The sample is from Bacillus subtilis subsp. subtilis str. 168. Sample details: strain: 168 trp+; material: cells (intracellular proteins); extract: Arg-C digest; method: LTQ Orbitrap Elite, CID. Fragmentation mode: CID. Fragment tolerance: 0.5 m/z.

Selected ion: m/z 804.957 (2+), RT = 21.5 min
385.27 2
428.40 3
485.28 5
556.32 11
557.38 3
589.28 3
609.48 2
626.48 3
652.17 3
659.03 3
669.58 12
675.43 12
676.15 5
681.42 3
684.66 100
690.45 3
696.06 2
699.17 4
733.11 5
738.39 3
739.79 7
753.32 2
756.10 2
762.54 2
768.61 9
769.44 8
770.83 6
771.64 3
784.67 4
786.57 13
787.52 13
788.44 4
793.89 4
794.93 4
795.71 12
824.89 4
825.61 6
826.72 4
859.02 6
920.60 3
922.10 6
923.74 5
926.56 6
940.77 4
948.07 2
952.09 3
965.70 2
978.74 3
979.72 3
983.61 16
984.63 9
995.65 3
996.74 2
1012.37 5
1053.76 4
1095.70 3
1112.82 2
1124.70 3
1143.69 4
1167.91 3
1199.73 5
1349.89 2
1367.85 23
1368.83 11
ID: LKPASEGTGVIAGGPVR
Reliability: 0.99
Modified residues: none | Molecular formula: C70H121N21O22 | Monoisotopic mass: 1607.8995 Da | Intensity explained: 64% | Backbone bonds with an ion: 11 of 16 | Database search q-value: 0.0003 | Taxon: Bacillus subtilis | Precursor neutral mass: 1607.899 Da | Specificity: one end was not made by the enzyme | Order not shown by the fragments: L1-K2, P3-A4, G14-R17
Identified fragments:
428.40: y_4
485.28: y_5
556.32: y_6
557.38: y_6 13C
609.48: b_6-NH3
626.48: b_6
669.58: y_7
675.43: y_15-H2O²⁺
684.66: y_15²⁺
768.61: y_8
784.67: b_8
795.71: p-H2O²⁺
825.61: y_9
826.72: y_9 13C
926.56: y_10
940.77: b_10
965.70: y_11-H2O
983.61: y_11
984.63: y_11 13C
1053.76: b_11
1095.70: y_12-NH3
1112.82: y_12
1124.70: b_12
1199.73: y_13
1349.89: y_15-H2O
1367.85: y_15
1368.83: y_15 13C